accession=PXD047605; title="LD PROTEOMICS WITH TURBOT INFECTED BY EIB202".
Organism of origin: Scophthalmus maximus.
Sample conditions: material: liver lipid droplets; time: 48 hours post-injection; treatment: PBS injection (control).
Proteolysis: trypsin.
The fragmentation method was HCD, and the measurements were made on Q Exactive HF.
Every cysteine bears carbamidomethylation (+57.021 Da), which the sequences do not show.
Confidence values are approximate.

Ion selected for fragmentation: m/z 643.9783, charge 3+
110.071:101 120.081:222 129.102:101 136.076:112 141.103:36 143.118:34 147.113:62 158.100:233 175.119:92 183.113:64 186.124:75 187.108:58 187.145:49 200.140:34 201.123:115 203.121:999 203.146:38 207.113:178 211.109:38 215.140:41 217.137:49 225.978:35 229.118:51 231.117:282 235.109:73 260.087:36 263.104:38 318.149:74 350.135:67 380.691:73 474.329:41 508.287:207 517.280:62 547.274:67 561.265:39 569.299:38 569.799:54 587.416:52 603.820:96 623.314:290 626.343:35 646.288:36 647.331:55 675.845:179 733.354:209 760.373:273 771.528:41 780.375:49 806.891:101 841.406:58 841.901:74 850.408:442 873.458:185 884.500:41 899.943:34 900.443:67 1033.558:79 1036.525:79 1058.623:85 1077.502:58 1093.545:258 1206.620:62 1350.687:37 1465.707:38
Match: MVSFDGSLGYLHN[Deamidated]GLYR
Confidence: 99%
Theoretical neutral mass: 1928.9091 Da | Mass error: +2.1 ppm | Backbone bonds with an ion: 14 of 16 | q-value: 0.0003 | Neutral mass: 1928.913 Da | Stretches of unproven order: G14-Y16
Peak assignments: 110.071 [immonium H], 120.081 [immonium F], 136.076 [immonium Y], 175.119 [y1], 183.113 [internal-SL-H2O], 187.108 [internal-VS], 201.123 [internal-SL], 203.121 [a2], 207.113 [internal-SF-CO], 231.117 [b2], 235.109 [internal-SF], 260.087 [internal-DGS], 263.104 [internal-FD], 318.149 [b3], 350.135 [internal-SFD], 380.691 [y6^2+], 508.287 [y4], 547.274 [y9^2+], 603.820 [y10^2+], 623.314 [y5], 647.331 [y11^2+], 675.845 [y12^2+], 733.354 [y13^2+], 760.373 [y6], 806.891 [y14^2+], 841.406 [y15-H2O^2+], 841.901 [y15-NH3^2+], 850.408 [y15^2+], 873.458 [y7], 899.943 [y16^2+], 900.443 [y16^2+ M+1], 1036.525 [y8], 1093.545 [y9], 1206.620 [y10], 1350.687 [y12], 1465.707 [y13]